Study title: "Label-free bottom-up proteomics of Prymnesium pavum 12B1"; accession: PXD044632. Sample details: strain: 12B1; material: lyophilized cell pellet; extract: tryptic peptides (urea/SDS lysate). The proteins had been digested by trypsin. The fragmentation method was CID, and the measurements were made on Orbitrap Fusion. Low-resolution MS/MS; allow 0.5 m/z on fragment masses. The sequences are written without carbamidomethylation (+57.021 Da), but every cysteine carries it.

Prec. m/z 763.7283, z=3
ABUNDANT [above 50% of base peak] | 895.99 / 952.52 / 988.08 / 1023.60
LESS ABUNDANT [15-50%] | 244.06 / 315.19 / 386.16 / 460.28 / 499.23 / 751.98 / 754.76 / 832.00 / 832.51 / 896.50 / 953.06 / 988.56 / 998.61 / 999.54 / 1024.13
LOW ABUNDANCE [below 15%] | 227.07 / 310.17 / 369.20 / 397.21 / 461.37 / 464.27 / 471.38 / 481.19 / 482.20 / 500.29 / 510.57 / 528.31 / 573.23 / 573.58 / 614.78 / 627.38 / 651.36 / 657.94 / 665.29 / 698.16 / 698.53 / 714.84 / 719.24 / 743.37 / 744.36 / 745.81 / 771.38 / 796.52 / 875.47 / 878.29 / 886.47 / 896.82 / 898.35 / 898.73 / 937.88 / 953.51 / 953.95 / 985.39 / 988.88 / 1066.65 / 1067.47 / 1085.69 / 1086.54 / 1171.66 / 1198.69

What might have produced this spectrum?
#1 DQAALQAYVTGLQTSDPNKLR 0.99

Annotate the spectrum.
227.07: b2-NH3 | 244.06: b2 | 315.19: b3 | 369.20: b4-NH3 | 386.16: b4 | 481.19: b5-H2O | 482.20: b5-NH3 | 499.23: b5 | 500.29: b5 isotope | 614.78: y11^2+ | 627.38: y5 | 665.29: y12^2+ | 714.84: y13^2+ | 796.52: y14^2+ | 832.00: b16^2+ or y15^2+ | 895.99: y16^2+ | 952.52: y17^2+ | 988.08: y18^2+ | 1023.60: y19^2+ | 1171.66: y10